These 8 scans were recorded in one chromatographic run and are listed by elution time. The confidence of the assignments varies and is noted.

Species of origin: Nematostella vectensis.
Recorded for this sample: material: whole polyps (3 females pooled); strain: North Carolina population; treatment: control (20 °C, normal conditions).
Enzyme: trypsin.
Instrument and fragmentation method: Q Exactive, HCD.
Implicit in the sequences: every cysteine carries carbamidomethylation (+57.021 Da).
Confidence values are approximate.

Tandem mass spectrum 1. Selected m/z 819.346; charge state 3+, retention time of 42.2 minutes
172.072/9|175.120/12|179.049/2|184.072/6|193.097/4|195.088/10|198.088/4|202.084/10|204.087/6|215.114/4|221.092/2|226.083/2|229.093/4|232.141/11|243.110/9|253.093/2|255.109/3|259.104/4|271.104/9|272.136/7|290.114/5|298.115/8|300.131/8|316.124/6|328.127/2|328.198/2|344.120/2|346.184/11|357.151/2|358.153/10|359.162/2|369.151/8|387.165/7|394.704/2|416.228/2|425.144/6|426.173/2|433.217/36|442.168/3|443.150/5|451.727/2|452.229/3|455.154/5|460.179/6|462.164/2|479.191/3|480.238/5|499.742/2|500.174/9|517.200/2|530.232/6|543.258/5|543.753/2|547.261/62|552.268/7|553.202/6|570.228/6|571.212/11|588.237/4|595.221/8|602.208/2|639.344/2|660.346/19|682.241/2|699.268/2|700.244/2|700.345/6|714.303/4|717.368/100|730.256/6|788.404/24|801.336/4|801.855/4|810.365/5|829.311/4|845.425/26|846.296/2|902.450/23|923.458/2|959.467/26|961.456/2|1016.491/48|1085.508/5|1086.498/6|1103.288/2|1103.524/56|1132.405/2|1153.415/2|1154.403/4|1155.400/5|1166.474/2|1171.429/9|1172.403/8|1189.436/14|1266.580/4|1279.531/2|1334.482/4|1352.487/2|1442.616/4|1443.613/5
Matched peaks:
- 175.120: y1
- 232.141: y2
- 346.184: y3
- 433.217: y4
- 547.261: y5
- 660.346: y6
- 717.368: y7
- 788.404: y8
- 394.704: y8^2+
- 845.425: y9
- 902.450: y10
- 451.727: y10^2+
- 959.467: y11
- 480.238: y11^2+
- 1016.491: y12
- 1103.524: y13
- 552.268: y13^2+
- 1266.580: y14
- 202.084: b3
- 460.179: b6
- 517.200: b7
- 588.237: b8
- 1132.405: b13
- 1189.436: b14
- 1352.487: b15
- 215.114: y2-NH3
- 530.232: y5-NH3
- 700.345: y7-NH3
- 499.742: y12-H2O^2+
- 1085.508: y13-H2O
- 1086.498: y13-NH3
- 543.258: y13-H2O^2+
- 543.753: y13-NH3^2+
- 184.072: b3-H2O
- 271.104: b4-H2O
- 328.127: b5-H2O
- 442.168: b6-H2O
- 443.150: b6-NH3
- 500.174: b7-NH3
- 570.228: b8-H2O
- 571.212: b8-NH3
- 699.268: b9-H2O
- 1171.429: b14-H2O
- 1172.403: b14-NH3
- 1334.482: b15-H2O
- 172.072: internal GN
- 193.097: internal GY-CO
- 221.092: internal GY
- 229.093: internal GNG
- 243.110: internal NGA
- 259.104: internal SGN
- 298.115: internal NSN-H2O
- 300.131: internal GNGA
- 316.124: internal NSN
- 344.120: internal GDNG
- 452.229: y10^2+ iso1
Proposed sequence: GGSSGNGAEEGDNGYSGGGGAGLNSNGR isolated at M+1
Assignment confidence: confident
Backbone bonds with an ion: 19 of 27

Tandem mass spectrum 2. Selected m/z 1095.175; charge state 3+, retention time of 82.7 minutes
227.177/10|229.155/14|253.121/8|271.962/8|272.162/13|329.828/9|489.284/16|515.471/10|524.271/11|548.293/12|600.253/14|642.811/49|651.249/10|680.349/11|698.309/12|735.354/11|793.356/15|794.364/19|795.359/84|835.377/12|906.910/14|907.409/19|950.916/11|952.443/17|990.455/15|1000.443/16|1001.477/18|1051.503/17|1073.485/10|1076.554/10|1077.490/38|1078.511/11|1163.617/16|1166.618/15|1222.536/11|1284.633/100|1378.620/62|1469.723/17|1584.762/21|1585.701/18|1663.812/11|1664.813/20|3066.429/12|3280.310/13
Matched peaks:
- 548.293: y5
- 1001.477: y10
- 1284.633: y12
- 642.811: y12^2+
- 1469.723: y15
- 735.354: y15^2+
- 1584.762: y16
- 651.249: b12^2+
- 906.910: b17^2+
- 229.155: y2-NH3
- 990.455: b20-H2O^2+
- 907.409: b17^2+ iso1
Proposed sequence: DATGNCHADKACIIGLDGGAPWTSAGHACAVK isolated at M+2
Assignment confidence: possible
Not ruled out: DATGN[Deamidated]CHADKACIIGLDGGAPWTSAGHACAVK isolated at M+1 [unlikely]

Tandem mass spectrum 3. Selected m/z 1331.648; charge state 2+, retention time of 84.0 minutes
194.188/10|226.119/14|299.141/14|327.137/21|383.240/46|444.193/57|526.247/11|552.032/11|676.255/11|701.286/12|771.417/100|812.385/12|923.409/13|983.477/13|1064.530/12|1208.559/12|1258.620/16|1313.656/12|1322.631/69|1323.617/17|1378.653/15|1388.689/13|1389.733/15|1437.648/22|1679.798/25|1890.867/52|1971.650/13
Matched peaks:
- 383.240: y3
- 771.417: y6
- 1322.631: y10
- 1437.648: y11
- 1679.798: y13
- 327.137: b2
- 812.385: b7
- 1890.867: b16
- 1208.559: b20^2+
- 299.141: a2
- 226.119: internal PQ
- 526.247: internal PQYH
Proposed sequence: YYLGTVDAVNKDQMYEPQYHVK isolated at M+1
Assignment confidence: probable
Backbone bonds with an ion: 8 of 21

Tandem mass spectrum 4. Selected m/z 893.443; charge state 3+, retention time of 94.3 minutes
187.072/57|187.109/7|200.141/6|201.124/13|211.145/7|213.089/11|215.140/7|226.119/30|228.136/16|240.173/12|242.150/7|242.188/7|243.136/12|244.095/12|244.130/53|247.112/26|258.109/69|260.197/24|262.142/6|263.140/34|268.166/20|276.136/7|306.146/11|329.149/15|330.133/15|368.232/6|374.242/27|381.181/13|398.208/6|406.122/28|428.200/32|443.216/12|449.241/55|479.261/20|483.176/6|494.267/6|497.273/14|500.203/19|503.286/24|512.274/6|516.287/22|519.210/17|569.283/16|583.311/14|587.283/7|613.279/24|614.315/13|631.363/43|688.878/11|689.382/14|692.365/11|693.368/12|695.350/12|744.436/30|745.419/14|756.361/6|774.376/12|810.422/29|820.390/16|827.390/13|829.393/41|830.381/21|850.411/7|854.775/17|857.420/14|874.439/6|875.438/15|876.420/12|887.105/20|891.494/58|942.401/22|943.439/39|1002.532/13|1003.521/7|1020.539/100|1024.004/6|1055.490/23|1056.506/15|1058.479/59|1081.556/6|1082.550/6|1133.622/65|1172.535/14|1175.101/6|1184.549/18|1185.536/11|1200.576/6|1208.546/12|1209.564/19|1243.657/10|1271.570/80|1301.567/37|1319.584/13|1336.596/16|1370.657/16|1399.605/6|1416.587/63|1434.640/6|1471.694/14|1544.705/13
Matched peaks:
- 260.197: y2
- 374.242: y3
- 503.286: y4
- 744.436: y6
- 891.494: y7
- 1020.539: y8
- 1133.622: y9
- 631.363: y10^2+
- 688.878: y11^2+
- 810.422: y13^2+
- 1175.101: y19^2+
- 187.072: b2
- 258.109: b3
- 329.149: b4
- 830.381: b8
- 943.439: b9
- 1058.479: b10
- 1172.535: b11
- 1301.567: b12
- 1416.587: b13
- 1544.705: b14
- 829.393: b15^2+
- 1024.004: b18^2+
- 1209.564: b21^2+
- 242.188: y2-H2O
- 243.136: y4-H2O^2+
- 614.315: y5-NH3
- 1002.532: y8-H2O
- 1003.521: y8-NH3
- 820.390: b15-H2O^2+
- 1200.576: b21-H2O^2+
- 887.105: parent-H2O^3+
- 200.141: internal NL-CO
- 228.136: internal NL
- 242.150: internal IQ
- 244.095: internal NE
- 244.130: internal DK
- 689.382: y11^2+ iso1
Proposed sequence: DAAASEREIDNEDKIEFIQENLK isolated at M+1
Assignment confidence: confident
Backbone bonds with an ion: 17 of 22

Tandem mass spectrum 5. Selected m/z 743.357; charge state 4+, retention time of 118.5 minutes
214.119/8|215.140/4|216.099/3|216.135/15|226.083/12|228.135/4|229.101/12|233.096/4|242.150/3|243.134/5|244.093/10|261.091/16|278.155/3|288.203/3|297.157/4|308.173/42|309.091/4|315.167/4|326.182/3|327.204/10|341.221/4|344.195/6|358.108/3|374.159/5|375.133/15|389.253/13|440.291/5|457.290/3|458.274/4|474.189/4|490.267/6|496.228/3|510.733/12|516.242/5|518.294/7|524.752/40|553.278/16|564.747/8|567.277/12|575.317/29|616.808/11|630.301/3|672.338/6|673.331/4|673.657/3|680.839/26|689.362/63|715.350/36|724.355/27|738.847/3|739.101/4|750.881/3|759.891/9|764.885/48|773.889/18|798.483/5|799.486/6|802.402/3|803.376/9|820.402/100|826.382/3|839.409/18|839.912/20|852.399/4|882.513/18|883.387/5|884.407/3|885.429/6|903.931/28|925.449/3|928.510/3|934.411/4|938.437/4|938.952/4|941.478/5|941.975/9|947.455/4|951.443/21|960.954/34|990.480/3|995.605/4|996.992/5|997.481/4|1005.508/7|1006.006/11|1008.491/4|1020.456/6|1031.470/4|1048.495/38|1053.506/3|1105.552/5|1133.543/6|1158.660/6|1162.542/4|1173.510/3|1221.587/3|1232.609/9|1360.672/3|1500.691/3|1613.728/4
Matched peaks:
- 288.203: y2
- 389.253: y3
- 518.294: y4
- 575.317: y5
- 689.362: y6
- 820.402: y7
- 951.443: y8
- 1048.495: y9
- 524.752: y9^2+
- 1162.542: y10
- 308.173: b3
- 1020.456: b9
- 510.733: b9^2+
- 1133.543: b10
- 567.277: b10^2+
- 1232.609: b11
- 616.808: b11^2+
- 1360.672: b12
- 680.839: b12^2+
- 724.355: b13^2+
- 773.889: b14^2+
- 839.409: b15^2+
- 903.931: b16^2+
- 960.954: b17^2+
- 672.338: y6-NH3
- 803.376: y7-NH3
- 934.411: y8-NH3
- 1031.470: y9-NH3
- 516.242: y9-NH3^2+
- 715.350: b13-H2O^2+
- 764.885: b14-H2O^2+
- 1105.552: a10
- 215.140: internal TI
- 216.099: internal QS
- 226.083: internal EN-H2O
- 228.135: internal VQ
- 229.101: internal PM
- 233.096: internal ME-CO
- 244.093: internal EN
- 261.091: internal ME
- 297.157: internal VQS-H2O
- 315.167: internal VQS
- 341.221: internal LVQ
- 375.133: internal MEN
- 474.189: internal NPMM
- 839.912: b15^2+ iso1
Proposed sequence: LGHPDEYAHLVQSVMENPMMNGETIR isolated at M+2
Assignment confidence: confident
Backbone bonds with an ion: 17 of 25

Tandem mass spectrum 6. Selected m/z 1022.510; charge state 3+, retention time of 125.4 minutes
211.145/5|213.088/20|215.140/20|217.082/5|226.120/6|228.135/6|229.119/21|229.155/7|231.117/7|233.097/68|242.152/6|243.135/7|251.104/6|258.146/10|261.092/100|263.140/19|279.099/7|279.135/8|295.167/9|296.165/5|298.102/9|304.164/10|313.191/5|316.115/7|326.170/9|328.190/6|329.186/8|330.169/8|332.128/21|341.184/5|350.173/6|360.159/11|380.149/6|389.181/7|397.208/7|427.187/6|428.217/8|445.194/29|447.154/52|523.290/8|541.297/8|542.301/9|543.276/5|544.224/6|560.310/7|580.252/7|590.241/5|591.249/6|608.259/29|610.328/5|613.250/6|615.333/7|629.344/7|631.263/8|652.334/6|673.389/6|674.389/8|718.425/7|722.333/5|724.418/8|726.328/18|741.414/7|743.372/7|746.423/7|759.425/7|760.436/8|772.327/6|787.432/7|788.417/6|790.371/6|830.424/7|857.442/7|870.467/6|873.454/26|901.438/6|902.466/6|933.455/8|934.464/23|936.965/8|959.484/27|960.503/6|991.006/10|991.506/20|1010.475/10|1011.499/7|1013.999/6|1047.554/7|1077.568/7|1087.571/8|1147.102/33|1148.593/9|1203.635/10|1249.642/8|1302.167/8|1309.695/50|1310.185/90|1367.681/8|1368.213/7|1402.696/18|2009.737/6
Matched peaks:
- 304.164: y2
- 787.432: y6
- 902.466: y7
- 959.484: y8
- 1087.571: y9
- 652.334: y11^2+
- 830.424: y14^2+
- 934.464: y16^2+
- 991.006: y17^2+
- 1047.554: y18^2+
- 1147.102: y20^2+
- 1203.635: y21^2+
- 1309.695: y23^2+
- 1402.696: y25^2+
- 261.092: b2
- 332.128: b3
- 447.154: b4
- 772.327: b7
- 233.097: a2
- 298.102: internal EAD-H2O
- 313.191: internal LAQ
- 316.115: internal EAD
- 326.170: internal PDL
- 397.208: internal PDLA
- 428.217: internal DLAQ
- 991.506: y17^2+ iso1
Proposed sequence: MEADPDLAQILHALNETDKGDLIQEER isolated at M+1
Assignment confidence: confident
Backbone bonds with an ion: 15 of 26

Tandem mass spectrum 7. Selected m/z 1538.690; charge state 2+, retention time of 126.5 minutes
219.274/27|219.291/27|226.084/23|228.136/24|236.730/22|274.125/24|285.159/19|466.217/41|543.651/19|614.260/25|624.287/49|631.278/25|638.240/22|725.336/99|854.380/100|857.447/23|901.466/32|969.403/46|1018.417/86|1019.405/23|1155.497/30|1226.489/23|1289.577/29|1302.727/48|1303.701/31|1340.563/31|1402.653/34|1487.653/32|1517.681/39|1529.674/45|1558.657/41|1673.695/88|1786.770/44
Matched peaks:
- 466.217: y4
- 624.287: y6
- 725.336: y7
- 854.380: y8
- 969.403: y9
- 1155.497: y10
- 1340.563: y12
- 1487.653: y13
- 1558.657: y14
- 1673.695: y15
- 1786.770: y16
- 631.278: b5
- 1018.417: b8
- 1289.577: b11
- 1402.653: b12
- 1517.681: b13
- 614.260: b5-NH3
- 1529.674: parent-NH3^2+
Proposed sequence: KMNQEEEEGTIIDAFNAWDETGTGMMK isolated at M+1
Assignment confidence: confident
Backbone bonds with an ion: 13 of 26

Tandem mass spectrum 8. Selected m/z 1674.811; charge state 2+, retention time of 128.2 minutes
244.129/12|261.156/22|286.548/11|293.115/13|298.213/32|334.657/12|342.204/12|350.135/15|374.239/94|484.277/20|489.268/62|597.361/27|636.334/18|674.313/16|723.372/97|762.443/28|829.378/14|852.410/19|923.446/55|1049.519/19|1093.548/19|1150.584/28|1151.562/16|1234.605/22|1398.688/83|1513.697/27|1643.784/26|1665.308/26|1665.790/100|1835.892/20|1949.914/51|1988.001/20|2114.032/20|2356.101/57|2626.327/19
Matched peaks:
- 261.156: y2
- 374.239: y3
- 489.268: y4
- 636.334: y5
- 723.372: y6
- 852.410: y7
- 923.446: y8
- 1093.548: y10
- 1150.584: y11
- 1398.688: y13
- 1513.697: y14
- 2356.101: y23
- 1049.519: b10
- 1234.605: b12
- 1949.914: b19
- 244.129: y2-NH3
- 1665.308: parent-H2O^2+
- 1665.790: parent-NH3^2+
- 293.115: internal YE
- 350.135: internal SFD
Proposed sequence: LNGSYESLKGGQTGEALEDFTGGLAESFDLNK isolated at M+1
Assignment confidence: probable
Backbone bonds with an ion: 14 of 31